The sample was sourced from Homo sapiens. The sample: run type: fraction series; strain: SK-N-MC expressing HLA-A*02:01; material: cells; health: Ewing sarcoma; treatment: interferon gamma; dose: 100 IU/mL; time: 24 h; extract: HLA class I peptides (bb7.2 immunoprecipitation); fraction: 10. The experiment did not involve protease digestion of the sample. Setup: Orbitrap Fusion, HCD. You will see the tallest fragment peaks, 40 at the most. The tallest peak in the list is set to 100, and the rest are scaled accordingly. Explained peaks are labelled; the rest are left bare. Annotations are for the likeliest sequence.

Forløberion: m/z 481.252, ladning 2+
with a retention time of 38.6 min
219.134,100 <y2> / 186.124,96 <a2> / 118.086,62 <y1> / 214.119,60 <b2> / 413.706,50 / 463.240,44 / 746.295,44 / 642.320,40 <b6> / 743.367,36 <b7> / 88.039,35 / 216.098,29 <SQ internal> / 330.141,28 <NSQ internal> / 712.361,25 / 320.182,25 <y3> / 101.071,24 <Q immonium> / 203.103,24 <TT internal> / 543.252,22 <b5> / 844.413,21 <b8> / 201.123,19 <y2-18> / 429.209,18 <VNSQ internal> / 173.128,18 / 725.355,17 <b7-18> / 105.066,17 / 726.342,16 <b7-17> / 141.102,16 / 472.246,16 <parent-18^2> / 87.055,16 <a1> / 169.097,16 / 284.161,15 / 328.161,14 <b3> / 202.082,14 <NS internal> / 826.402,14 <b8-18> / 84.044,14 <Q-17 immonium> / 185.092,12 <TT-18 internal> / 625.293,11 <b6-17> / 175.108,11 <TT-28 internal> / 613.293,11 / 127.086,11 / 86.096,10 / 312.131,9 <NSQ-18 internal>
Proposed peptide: NVNSQVTTV
Confidence in the match: high
Formula: C39H68N12O16
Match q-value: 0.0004
Protein match: Palmitoyl-protein thioesterase 1 (PPT1, P50897)
Position in protein: 87-95
Protein's organism: Homo sapiens
Measured neutral mass: 960.489 Da